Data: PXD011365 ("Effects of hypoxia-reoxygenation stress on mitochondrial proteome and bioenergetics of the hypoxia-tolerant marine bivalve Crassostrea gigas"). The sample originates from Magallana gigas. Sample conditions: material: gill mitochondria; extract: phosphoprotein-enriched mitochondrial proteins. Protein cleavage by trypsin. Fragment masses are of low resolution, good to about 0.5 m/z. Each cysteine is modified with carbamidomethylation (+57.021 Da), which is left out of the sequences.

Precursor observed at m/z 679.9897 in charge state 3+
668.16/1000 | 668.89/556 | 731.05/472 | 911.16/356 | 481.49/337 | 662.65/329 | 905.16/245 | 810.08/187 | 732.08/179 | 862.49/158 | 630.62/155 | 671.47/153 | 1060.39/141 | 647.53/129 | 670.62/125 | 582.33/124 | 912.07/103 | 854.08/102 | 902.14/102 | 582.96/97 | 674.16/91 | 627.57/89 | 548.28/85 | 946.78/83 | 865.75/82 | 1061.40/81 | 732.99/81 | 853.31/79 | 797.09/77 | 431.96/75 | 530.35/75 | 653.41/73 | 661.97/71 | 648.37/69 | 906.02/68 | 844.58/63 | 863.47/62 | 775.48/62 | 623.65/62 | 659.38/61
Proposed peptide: QTSEEKGDSDVSQVKEGSK (almost certain)
Modified residues: none
Molecular formula: C81H136N24O37
Backbone bonds with an ion: 10 of 18
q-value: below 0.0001
Residues the ladder does not order: Q1-T2, S3-E4, E5-K6, G7-D8, S9-D10, E16-K19
Peak identities:
668.16/1000 [y13²⁺] | 668.89/556 [?] | 731.05/472 [?] | 911.16/356 [?] | 481.49/337 [y9²⁺] | 662.65/329 [?] | 905.16/245 [y17²⁺] | 810.08/187 [b15²⁺] | 732.08/179 [?] | 862.49/158 [y8] | 630.62/155 [?] | 671.47/153 [?] | 1060.39/141 [?] | 647.53/129 [y6] | 670.62/125 [?] | 582.33/124 [y11²⁺] | 912.07/103 [?] | 854.08/102 [?] | 902.14/102 [?] | 582.96/97 [?] | 674.16/91 [p-H2O³⁺] | 627.57/89 [?] | 548.28/85 [y5] | 946.78/83 [b18²⁺ or y18-H2O²⁺] | 865.75/82 [?] | 1061.40/81 [?] | 732.99/81 [?] | 853.31/79 [?] | 797.09/77 [y15²⁺] | 431.96/75 [y8²⁺] | 530.35/75 [?] | 653.41/73 [?] | 661.97/71 [?] | 648.37/69 [y6+i] | 906.02/68 [?] | 844.58/63 [y8-H2O] | 863.47/62 [y8+i] | 775.48/62 [y7] | 623.65/62 [?] | 659.38/61 [y13-H2O²⁺]